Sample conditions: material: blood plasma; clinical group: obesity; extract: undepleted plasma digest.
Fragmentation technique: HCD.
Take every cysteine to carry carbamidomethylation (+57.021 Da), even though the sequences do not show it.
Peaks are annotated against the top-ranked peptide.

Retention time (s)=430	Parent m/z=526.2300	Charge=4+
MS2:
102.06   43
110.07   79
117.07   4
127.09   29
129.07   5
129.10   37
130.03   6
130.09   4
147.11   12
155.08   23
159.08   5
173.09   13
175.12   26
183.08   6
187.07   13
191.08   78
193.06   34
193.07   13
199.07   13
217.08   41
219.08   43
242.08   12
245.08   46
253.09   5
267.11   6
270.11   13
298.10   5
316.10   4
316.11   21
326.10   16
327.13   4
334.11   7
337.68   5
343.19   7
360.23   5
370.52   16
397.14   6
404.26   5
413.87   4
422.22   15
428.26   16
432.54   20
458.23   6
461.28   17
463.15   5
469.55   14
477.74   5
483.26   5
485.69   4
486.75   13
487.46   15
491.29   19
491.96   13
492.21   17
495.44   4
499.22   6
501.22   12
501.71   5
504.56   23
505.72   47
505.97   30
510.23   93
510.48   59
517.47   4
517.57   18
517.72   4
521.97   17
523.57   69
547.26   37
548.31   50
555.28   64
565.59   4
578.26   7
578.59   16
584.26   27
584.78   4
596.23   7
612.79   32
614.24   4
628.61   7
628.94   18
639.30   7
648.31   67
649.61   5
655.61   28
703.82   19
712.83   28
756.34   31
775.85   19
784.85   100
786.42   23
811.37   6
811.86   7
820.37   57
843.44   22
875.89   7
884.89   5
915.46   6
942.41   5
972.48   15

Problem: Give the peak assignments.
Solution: Imm-E = 102.06; Imm-H = 110.07; internal-AG = 129.07; b2-CH4SO = 155.08; internal-GT = 159.08; internal-AD = 187.07; a2 = 191.08; internal-SE-H2O = 199.07; internal-SE = 217.08; b2 = 219.08; internal-DE = 245.08; internal-DH = 253.09; internal-HE = 267.11; b3-CH4SO = 270.11; internal-ADE-H2O = 298.10; b3-H2O = 316.10; internal-ADE = 316.11; b3 = 334.11; y6²⁺ = 343.19; y3 = 360.23; y10³⁺ = 370.52; y8²⁺ = 422.22; y12³⁺ = 432.54; y4 = 461.28; b4 = 463.15; y9-H2O²⁺ = 477.74; y9²⁺ = 486.75; y14³⁺ = 504.56; prec-CH4SO⁴⁺ = 510.23; prec-CH4SO⁴⁺+i = 510.48; prec-NH3⁴⁺ = 521.97; y15³⁺ = 523.57; y16³⁺ = 547.26; y5 = 548.31; y10²⁺ = 555.28; y11²⁺ = 612.79; b7-CH4SO = 614.24; y18³⁺ = 628.61; y12-H2O²⁺ = 639.30; y12²⁺ = 648.31; y13-H2O²⁺ = 703.82; y13²⁺ = 712.83; y14²⁺ = 756.34; y15-H2O²⁺ = 775.85; y15²⁺ = 784.85; y7 = 786.42; y16-H2O²⁺ = 811.37; y16-NH3²⁺ = 811.86; y16²⁺ = 820.37; y8 = 843.44; y17-H2O²⁺ = 875.89; y17²⁺ = 884.89; y18²⁺ = 942.41; y9 = 972.48

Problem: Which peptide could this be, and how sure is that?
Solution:
- M(ox)ADEAGSEADHEGTHSTKRG, secure, 99%

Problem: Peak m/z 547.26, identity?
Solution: m/z 547.26 represents y16³⁺, namely the last 16 residues (AGSEADHEGTHSTKRG), charge 3+.

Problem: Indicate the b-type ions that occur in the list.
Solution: b2, b3 and b4.